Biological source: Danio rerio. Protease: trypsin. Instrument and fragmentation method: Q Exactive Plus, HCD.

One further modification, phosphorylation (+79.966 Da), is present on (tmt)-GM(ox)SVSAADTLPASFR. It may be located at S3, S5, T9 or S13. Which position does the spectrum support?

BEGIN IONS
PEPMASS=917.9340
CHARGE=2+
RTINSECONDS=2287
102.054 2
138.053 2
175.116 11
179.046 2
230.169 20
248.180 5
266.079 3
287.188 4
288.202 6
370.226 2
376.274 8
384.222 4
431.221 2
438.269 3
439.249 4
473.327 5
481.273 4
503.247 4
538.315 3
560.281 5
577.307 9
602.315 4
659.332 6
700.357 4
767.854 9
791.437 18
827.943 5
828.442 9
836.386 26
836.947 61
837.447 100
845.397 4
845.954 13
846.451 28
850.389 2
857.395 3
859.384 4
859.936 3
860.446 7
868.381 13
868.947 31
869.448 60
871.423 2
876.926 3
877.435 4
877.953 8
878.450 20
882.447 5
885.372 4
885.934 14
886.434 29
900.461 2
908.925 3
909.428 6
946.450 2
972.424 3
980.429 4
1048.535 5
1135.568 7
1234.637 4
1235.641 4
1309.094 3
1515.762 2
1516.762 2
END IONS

The modified residue is S3: (tmt)-GM(ox)S(ph)VSAADTLPASFR. Looking at y11 at 1135.568 and y12 at 1234.637, the match is with S3, not with S5. The modification must be on S3, not on T9, to fit y7 at 791.437, y10 at 1048.535 and y11 at 1135.568. Supporting ion data: y5 at 577.307, y7 at 791.437 and y11 at 1135.568. Fit: S3, not S13.

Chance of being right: 99%
Annotation: {"parent-H3PO4++ isotope": 869.448, "parent-H3PO4++": 868.947, "parent-CH4SO++ isotope": 886.434, "cleaved tag": 230.169, "y7": 791.437, "parent-CH4SO++": 885.934, "y1": 175.116, "y5": 577.307, "y11": 1135.568, "parent-H2O++ isotope": 909.428, "y5-NH3": 560.281, "y10": 1048.535, "b3-H3PO4": 503.247, "y12 isotope": 1235.641, "b1": 287.188, "b8-CH4SO": 980.429, "y12": 1234.637, "b4-H3PO4": 602.315, "parent-H2O++": 908.925, "b2-CH4SO": 370.226, "b8-H3PO4": 946.450}